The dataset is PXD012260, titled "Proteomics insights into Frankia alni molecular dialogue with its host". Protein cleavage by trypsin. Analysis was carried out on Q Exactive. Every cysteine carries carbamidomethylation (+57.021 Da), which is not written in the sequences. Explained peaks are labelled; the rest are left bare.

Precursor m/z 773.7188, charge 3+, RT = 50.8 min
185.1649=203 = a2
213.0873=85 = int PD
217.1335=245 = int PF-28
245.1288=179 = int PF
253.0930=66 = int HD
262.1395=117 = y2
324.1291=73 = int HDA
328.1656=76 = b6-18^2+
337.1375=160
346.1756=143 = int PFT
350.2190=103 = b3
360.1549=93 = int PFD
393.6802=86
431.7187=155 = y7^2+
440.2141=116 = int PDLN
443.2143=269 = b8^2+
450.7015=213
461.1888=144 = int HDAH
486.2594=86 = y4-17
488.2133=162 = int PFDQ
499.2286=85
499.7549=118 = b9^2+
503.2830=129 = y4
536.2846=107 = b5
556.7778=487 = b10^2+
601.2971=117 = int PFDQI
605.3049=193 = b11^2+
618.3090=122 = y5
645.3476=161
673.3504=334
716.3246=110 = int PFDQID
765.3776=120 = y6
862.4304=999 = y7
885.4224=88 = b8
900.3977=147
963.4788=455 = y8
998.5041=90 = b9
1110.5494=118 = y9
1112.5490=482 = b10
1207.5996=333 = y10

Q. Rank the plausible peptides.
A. VLHDAHPDLNPFTPFDQIDK (prob. 99%)

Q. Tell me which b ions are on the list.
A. b3, b5, b8, b9, b10 and b11.

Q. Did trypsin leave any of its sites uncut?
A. It has none.

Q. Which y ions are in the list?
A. y2, y4, y5, y6, y7, y8, y9 and y10.

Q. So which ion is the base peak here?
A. m/z 862.4304 corresponds to y7, i.e. the last 7 residues (PFDQIDK), charge 1+.